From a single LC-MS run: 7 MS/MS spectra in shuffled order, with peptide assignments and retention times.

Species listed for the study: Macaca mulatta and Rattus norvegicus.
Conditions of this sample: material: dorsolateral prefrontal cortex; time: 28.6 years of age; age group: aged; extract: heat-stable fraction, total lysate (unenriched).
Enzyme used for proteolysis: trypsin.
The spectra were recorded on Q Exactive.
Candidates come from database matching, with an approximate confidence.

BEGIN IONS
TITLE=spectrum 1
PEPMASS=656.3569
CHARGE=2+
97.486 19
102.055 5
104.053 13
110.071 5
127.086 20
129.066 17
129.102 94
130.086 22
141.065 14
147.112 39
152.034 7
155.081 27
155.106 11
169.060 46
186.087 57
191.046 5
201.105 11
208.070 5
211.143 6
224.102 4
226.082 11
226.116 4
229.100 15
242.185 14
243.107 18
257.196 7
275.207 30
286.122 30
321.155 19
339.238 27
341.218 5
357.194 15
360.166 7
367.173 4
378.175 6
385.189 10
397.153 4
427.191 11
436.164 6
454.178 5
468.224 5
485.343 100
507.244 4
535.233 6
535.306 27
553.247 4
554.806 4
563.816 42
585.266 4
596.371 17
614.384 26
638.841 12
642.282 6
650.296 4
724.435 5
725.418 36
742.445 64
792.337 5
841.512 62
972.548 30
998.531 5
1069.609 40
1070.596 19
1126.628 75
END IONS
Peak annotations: y1 = 147.112, y2 = 275.207, y4 = 485.343, y5 = 614.384, y6 = 742.445, y7 = 841.512, y8 = 972.548, y9 = 1069.609, y9(2+) = 535.306, y10 = 1126.628, y10(2+) = 563.816, b2 = 186.087, b3 = 243.107, y1-H2O = 129.102, y1-NH3 = 130.086, y2-H2O = 257.196, y5-H2O = 596.371, y6-H2O = 724.435, y6-NH3 = 725.418, y10-H2O(2+) = 554.806, b2-NH3 = 169.060, b3-NH3 = 226.082, b5-NH3 = 454.178, b6-NH3 = 553.247, internal GP-CO = 127.086, internal GP = 155.081, internal PM-CO = 201.105, internal PL = 211.143, internal PM = 229.100, internal LK = 242.185, internal GPM = 286.122, internal PLK = 339.238, internal GPMV = 385.189, internal PMVQE = 585.266, immonium E = 102.055, immonium M = 104.053
Leading candidate: GQGPMVQEPLKK (secure, 99%)
Retention time: 64.1 min

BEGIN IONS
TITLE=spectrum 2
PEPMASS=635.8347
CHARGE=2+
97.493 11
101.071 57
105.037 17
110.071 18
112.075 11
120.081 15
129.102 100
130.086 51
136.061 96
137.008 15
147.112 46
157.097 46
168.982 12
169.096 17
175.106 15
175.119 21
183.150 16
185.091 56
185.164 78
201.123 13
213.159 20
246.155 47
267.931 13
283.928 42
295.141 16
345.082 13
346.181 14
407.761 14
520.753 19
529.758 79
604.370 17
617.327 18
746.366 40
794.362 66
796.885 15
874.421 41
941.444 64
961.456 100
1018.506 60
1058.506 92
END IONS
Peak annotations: y1 = 175.119, y2 = 246.155, y5 = 617.327, y6 = 746.366, y7 = 874.421, y8 = 961.456, y9 = 1058.506, y9(2+) = 529.758, b2 = 213.159, y9-H2O(2+) = 520.753, a2 = 185.164, immonium Q = 101.071
Leading candidate: LVPSQEEIEAR (secure, 99%)
Retention time: 64.1 min

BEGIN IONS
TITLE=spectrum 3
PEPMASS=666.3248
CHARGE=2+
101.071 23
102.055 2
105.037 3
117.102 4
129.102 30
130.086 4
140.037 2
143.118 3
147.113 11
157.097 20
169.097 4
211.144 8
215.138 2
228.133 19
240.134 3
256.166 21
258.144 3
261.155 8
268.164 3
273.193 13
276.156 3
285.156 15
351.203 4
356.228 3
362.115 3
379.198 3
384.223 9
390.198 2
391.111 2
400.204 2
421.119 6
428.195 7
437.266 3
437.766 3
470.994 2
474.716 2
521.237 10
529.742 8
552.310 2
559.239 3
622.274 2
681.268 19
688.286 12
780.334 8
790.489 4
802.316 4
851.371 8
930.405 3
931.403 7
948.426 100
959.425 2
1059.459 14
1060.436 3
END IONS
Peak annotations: y1 = 147.113, y2 = 261.155, y3 = 390.198, y4 = 521.237, y5 = 681.268, y6 = 780.334, y7 = 851.371, y8 = 948.426, y8(2+) = 474.716, b2 = 157.097, b3 = 256.166, b4 = 384.223, b6 = 552.310, y1-NH3 = 130.086, y8-NH3 = 931.403, y9-NH3 = 1059.459, y9-H2O(2+) = 529.742, a2 = 129.102, a4 = 356.228, internal PA = 169.097, internal VQ = 228.133, internal PAV = 268.164, internal GVQ = 285.156, internal C(cam)ME = 421.119, internal PAVC(cam) = 428.195, internal PAVC(cam)M = 559.239, immonium Q = 101.071, immonium E = 102.055
Leading candidate: VGVQPAVC(cam)MENK (secure, 99%)
Retention time: 64.5 min

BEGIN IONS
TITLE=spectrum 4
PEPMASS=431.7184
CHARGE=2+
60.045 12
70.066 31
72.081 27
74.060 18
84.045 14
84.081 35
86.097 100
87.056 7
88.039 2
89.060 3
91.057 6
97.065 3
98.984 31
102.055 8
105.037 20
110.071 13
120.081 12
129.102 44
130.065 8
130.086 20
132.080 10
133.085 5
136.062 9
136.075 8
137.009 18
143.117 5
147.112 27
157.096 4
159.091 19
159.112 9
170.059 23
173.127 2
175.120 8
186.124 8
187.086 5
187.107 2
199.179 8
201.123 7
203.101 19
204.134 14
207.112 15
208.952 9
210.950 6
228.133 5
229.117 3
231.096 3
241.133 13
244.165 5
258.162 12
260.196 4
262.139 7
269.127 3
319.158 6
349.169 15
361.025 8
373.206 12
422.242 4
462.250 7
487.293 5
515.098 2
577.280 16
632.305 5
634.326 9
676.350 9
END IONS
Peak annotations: y1 = 147.112, y2 = 262.139, y3 = 349.169, y4 = 462.250, y5 = 577.280, y6 = 676.350, y1-H2O = 129.102, y1-NH3 = 130.086, a2 = 258.162, immonium S = 60.045, immonium V = 72.081, immonium K-NH3 = 84.081, immonium L/I = 86.097, immonium D = 88.039, immonium W = 159.091
Leading candidate: WVDISDK (secure, 99%)
Retention time: 68.7 min

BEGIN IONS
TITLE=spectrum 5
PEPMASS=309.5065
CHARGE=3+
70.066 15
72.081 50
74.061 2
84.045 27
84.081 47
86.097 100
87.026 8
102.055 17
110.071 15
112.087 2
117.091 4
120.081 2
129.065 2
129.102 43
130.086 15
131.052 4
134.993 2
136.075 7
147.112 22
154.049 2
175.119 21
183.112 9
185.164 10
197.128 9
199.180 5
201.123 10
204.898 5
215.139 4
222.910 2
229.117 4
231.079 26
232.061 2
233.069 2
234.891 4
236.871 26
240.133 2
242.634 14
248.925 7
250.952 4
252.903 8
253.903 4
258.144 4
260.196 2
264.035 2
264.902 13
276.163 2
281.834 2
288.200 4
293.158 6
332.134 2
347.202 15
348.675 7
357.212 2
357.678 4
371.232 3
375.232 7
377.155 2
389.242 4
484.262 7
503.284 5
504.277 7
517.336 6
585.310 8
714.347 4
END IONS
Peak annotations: y1 = 175.119, y2 = 276.163, y3 = 347.202, y4 = 484.262, y4(2+) = 242.634, y5 = 585.310, y5(2+) = 293.158, y6 = 714.347, y6(2+) = 357.678, y6-H2O(2+) = 348.675, a2 = 185.164, immonium V = 72.081, immonium T = 74.061, immonium E-H2O = 84.045, immonium L/I = 86.097, immonium E = 102.055, immonium H = 110.071, immonium R-NH3 = 112.087
Leading candidate: LVETHATR (secure, 99%)
Retention time: 32.1 min

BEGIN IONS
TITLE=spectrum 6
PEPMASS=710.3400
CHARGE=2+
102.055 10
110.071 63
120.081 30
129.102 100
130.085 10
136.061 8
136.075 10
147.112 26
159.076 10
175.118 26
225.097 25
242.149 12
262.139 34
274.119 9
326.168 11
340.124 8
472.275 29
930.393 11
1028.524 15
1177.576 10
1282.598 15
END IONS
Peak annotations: y1 = 147.112, y2 = 262.139, y4 = 472.275, b2 = 225.097, b3 = 340.124, y1-H2O = 129.102, y1-NH3 = 130.085, y11-H2O = 1177.576, b9-H2O = 930.393, internal PLD = 326.168, immonium H = 110.071, immonium F = 120.081
Leading candidate: HSDLFSSSSPLDK (secure, 99%)
Retention time: 95.7 min

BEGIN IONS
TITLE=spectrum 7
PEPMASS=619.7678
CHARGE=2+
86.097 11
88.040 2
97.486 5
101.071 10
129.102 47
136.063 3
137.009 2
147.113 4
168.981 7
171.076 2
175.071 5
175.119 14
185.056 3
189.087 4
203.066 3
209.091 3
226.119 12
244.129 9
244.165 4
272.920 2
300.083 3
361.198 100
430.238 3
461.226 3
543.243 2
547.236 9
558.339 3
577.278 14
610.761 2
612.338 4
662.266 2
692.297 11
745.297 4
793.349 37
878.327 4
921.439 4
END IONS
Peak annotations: y1 = 175.119, y2 = 361.198, y4 = 577.278, y5 = 692.297, y6 = 793.349, y7 = 921.439, y7(2+) = 461.226, b2 = 203.066, b5 = 547.236, b6 = 662.266, b8 = 878.327, b2-H2O = 185.056, b3-H2O = 300.083, b7-H2O = 745.297, a1 = 88.040, a2 = 175.071, parent-H2O(2+) = 610.761, internal DK = 244.129
Leading candidate: DSDKTDTDWR (secure, 99%)
Retention time: 47.2 min